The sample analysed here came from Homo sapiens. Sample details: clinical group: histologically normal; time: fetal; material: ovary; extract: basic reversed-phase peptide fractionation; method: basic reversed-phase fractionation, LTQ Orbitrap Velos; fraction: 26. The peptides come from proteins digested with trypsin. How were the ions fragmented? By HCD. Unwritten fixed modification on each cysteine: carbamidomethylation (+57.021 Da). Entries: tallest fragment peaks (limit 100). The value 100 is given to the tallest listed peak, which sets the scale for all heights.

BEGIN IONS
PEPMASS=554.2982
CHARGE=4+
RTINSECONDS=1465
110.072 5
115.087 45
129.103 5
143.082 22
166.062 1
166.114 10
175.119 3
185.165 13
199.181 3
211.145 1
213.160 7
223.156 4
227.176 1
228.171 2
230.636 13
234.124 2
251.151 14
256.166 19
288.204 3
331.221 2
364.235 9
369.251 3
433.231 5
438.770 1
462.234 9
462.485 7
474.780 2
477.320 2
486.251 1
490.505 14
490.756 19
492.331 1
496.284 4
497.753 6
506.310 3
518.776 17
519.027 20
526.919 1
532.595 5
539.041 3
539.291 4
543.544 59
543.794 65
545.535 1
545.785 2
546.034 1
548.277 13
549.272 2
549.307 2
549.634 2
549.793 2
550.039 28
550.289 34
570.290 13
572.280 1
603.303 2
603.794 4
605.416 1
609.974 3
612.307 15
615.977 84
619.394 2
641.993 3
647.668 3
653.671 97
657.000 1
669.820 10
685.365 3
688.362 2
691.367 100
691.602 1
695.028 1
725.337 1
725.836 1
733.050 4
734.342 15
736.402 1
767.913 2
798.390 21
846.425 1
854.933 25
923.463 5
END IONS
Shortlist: {"[+43.0058]-VILHLKEDQTEYLEERR": "very strong, 99%"}
Mods: carbamylation on the N-terminus; Error: +8.9 ppm; Explained intensity: 79%; Bond coverage: 14 of 16; Neutral mass: 2213.164 Da
Assigned peaks:
691.367  y16+++
653.671  y15+++
615.977  y14+++
115.087  a1
550.289  prec-NH3++++ isotope
550.039  prec-NH3++++
854.933  y13++
143.082  b1
798.390  y12++
519.027  y16++++ isotope
490.756  y15++++ isotope
256.166  b2
518.776  y16++++
612.307  y9++
734.342  y11++
490.505  y15++++
251.151  internal LH
230.636  y3++
570.290  y13+++
548.277  y8++
669.820  y10++
166.114  y2++
364.235  internal ILH
462.234  y14++++
462.485  y14++++ isotope
497.753  y7++
433.231  y6++
110.072  imm(H)
532.595  y12+++
923.463  y14++
603.794  y9-NH3++
496.284  b8++
223.156  internal LH-CO
685.365  y5-NH3
175.119  y1
506.310  b4
369.251  b3
199.181  internal IL-CO
477.320  internal ILHL
549.793  prec-H2O++++
603.303  y9-H2O++
331.221  y2
228.171  a2
619.394  b5
725.836  y11-H2O++ isotope
227.176  internal IL
725.337  y11-H2O++
438.770  b7++
492.331  internal LHLK
846.425  y13-NH3++
572.280  y4-NH3